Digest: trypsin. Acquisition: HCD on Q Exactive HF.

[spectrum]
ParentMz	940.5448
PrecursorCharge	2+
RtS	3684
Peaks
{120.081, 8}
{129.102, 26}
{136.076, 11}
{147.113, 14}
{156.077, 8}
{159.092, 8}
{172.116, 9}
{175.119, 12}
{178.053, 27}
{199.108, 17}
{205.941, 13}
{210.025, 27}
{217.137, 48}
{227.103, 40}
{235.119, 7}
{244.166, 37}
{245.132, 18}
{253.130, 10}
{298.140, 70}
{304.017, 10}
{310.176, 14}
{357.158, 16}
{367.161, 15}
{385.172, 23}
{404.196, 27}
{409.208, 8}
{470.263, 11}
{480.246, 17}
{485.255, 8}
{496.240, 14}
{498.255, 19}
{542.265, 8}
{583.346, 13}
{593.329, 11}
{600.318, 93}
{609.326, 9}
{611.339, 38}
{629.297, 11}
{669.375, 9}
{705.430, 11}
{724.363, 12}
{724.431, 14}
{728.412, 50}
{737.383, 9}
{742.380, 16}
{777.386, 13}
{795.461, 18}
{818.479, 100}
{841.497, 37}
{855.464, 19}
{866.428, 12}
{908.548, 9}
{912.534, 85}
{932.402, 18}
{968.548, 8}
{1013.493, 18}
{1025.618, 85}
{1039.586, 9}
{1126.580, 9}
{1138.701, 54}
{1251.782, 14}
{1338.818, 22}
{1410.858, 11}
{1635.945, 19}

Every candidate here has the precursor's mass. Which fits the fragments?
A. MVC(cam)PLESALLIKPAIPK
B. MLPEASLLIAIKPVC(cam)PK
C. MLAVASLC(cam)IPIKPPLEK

Choice B (MLPEASLLIAIKPVC(cam)PK). b and y ions with a match: 2 for A, 21 for B and 5 for C.

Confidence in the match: 99%
Peak identities: 147.113 y1 | 244.166 y2 | 404.196 y3 | 600.318 y5 | 728.412 y6 | 841.497 y7 | 912.534 y8 | 1025.618 y9 | 1138.701 y10 | 1251.782 y11 | 1338.818 y12 | 705.430 y13 2+ | 1635.945 y15 | 818.479 y15 2+ | 245.132 b2 | 542.265 b5 | 629.297 b6 | 742.380 b7 | 855.464 b8 | 968.548 b9 | 1039.586 b10 | 129.102 y1-H2O | 485.255 y4-H2O | 724.363 b7-H2O | 217.137 a2 | 199.108 internal PE-CO | 227.103 internal PE | 298.140 internal PEA | 357.158 internal PVC(cam) | 385.172 internal PEAS | 498.255 internal PEASL | 611.339 internal PEASLL